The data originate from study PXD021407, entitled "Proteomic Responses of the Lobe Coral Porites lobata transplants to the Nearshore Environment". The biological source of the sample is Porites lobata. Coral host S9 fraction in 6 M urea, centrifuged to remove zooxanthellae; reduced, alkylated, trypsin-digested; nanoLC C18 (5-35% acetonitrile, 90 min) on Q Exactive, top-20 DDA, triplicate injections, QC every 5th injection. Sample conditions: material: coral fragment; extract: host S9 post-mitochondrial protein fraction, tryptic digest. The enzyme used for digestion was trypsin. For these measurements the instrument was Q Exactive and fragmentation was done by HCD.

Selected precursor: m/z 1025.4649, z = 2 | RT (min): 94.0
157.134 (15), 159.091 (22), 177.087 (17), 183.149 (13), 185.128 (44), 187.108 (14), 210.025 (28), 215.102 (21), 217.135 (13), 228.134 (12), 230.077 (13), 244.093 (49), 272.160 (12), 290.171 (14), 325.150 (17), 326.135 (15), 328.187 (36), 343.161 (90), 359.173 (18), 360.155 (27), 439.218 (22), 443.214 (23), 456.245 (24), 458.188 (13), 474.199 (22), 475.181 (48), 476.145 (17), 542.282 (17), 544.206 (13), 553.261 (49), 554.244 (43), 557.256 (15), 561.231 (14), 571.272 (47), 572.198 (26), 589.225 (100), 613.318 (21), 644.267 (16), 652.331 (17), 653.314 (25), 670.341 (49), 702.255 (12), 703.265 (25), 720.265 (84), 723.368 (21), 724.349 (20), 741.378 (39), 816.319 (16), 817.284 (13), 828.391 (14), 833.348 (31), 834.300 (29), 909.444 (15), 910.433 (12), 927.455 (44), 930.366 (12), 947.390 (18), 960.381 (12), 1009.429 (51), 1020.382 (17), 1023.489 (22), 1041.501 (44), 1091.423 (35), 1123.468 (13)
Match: QDVLDVAWNPFDDNMIAS, probability 99%
Error: +0.1 ppm | Protein match: Coronin (PLOB_00017723, A0ABN8NI01) | Residues: 82-99 | Taxon: Porites lobata | Observed mass: 2048.915 Da | Termini: one end was not made by the enzyme
Assignments:
157.134 15 internal IA-CO
159.091 22 imm W
177.087 17 y2
183.149 13 unknown
185.128 44 internal IA
187.108 14 internal DV-CO
210.025 28 unknown
215.102 21 internal DV
217.135 13 unknown
228.134 12 unknown
230.077 13 internal DN
244.093 49 b2
272.160 12 y3-H2O
290.171 14 y3
325.150 17 b3-H2O
326.135 15 b3-NH3
328.187 36 internal DVL
343.161 90 b3
359.173 18 internal NPF
360.155 27 internal PFD
439.218 22 b4-NH3
443.214 23 internal DVLD
456.245 24 b4
458.188 13 unknown
474.199 22 internal NPFD
475.181 48 internal PFDD
476.145 17 internal DDNM
542.282 17 unknown
544.206 13 unknown
553.261 49 b5-H2O
554.244 43 b5-NH3
557.256 15 unknown
561.231 14 unknown
571.272 47 b5
572.198 26 unknown
589.225 100 internal PFDDN
613.318 21 unknown
644.267 16 unknown
652.331 17 b6-H2O
653.314 25 b6-NH3
670.341 49 b6
702.255 12 unknown
703.265 25 unknown
720.265 84 internal PFDDNM
723.368 21 b7-H2O
724.349 20 b7-NH3
741.378 39 b7
816.319 16 unknown
817.284 13 unknown
828.391 14 unknown
833.348 31 unknown
834.300 29 unknown
909.444 15 b8-H2O
910.433 12 b8-NH3
927.455 44 b8
930.366 12 unknown
947.390 18 unknown
960.381 12 unknown
1009.429 51 y9
1020.382 17 unknown
1023.489 22 b9-H2O
1041.501 44 b9
1091.423 35 unknown
1123.468 13 y10